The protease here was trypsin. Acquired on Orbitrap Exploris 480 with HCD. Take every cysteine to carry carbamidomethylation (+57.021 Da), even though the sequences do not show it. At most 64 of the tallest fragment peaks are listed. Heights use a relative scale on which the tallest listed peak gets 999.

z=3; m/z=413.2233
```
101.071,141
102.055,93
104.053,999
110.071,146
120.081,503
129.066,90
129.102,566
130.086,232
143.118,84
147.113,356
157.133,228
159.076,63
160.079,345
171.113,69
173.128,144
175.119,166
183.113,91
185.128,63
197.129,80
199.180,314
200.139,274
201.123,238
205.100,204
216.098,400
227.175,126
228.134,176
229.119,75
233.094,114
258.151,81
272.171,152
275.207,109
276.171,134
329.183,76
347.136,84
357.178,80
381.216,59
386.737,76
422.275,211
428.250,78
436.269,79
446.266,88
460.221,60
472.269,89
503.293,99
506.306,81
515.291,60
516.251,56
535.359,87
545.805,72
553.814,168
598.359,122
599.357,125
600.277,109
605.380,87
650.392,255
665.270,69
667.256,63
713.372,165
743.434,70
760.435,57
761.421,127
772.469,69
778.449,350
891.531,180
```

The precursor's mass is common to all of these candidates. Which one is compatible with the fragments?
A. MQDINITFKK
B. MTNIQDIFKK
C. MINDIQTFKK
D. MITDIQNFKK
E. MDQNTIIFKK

B, that is, MTNIQDIFKK. The matched b and y ions number 4 for A, 13 for B, 4 for C, 4 for D and 5 for E.

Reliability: 0.99
Marked peaks: 104.053: Imm-M; 129.102: y1-H2O; 120.081: Imm-F; 216.098: internal-TN; 147.113: y1; 778.449: y6; 200.139: internal-NI-CO; 650.392: y5; 201.123: internal-DI-CO; 130.086: y1-NH3; 422.275: y3; 205.100: a2; 891.531: y7; 228.134: internal-NI; 553.814: y9 2+; 101.071: Imm-Q; 276.171: internal-FK; 761.421: y6-NH3; 233.094: b2; 275.207: y2; 503.293: y8 2+; 446.266: y7 2+; 535.359: y4; 347.136: b3; 357.178: internal-IQD; 329.183: internal-TNI; 229.119: internal-DI; 460.221: b4; 381.216: y6-NH3 2+; 760.435: y6-H2O